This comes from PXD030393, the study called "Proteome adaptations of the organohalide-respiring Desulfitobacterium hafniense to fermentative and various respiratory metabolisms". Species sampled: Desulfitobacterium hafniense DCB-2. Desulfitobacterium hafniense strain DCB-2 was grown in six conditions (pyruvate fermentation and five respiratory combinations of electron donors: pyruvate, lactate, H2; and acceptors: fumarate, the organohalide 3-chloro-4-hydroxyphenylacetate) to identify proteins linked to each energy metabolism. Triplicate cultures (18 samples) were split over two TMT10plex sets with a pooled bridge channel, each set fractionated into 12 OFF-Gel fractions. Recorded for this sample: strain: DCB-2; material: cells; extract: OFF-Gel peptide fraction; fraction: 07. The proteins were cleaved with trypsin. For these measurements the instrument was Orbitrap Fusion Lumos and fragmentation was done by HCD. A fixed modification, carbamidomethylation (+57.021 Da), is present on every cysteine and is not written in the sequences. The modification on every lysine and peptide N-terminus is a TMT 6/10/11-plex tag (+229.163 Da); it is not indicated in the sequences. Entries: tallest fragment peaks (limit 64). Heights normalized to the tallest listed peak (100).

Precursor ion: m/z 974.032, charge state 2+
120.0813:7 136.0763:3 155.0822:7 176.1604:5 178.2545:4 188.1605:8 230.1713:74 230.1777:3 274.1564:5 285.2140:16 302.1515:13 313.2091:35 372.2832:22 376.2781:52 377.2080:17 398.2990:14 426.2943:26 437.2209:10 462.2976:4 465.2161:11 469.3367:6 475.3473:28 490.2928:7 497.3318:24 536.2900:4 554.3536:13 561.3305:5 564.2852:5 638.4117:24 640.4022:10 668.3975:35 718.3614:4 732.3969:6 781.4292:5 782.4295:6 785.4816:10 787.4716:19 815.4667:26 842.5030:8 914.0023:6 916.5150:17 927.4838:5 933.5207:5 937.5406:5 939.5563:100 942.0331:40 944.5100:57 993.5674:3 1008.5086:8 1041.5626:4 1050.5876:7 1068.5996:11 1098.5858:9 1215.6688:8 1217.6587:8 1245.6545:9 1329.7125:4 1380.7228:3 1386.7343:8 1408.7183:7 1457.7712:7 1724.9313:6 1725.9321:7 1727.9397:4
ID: M(ox)IAGNFEPGFYVK - 99%
Matched intensity: 73% | Backbone bonds with an ion: 12 of 12 | Source protein: 6-phosphogluconate dehydrogenase NAD-binding (Dhaf_1318, B8G256) | Residues: 227-239 | Neutral mass: 1946.049 Da | Stretches of unproven order: none
Annotated peaks:
376.2781 → y1
475.3473 → y2
638.4117 → y3
785.4816 → y4
842.5030 → y5
939.5563 → y6
1068.5996 → y7
1215.6688 → y8
1329.7125 → y9
1386.7343 → y10
1457.7712 → y11
377.2080 → b1
490.2928 → b2
561.3305 → b3
732.3969 → b5
1008.5086 → b7
1050.5876 → y7-H2O
426.2943 → b2-CH4SO
497.3318 → b3-CH4SO
554.3536 → b4-CH4SO
668.3975 → b5-CH4SO
815.4667 → b6-CH4SO
944.5100 → b7-CH4SO
1041.5626 → b8-CH4SO
1098.5858 → b9-CH4SO
1245.6545 → b10-CH4SO
1408.7183 → b11-CH4SO
462.2976 → a2
942.0331 → p-CH4SO++
302.1515 → int. PGF
465.2161 → int. PGFY
564.2852 → int. PGFYV
120.0813 → Imm-F
136.0763 → Imm-Y
230.1713 → tag ion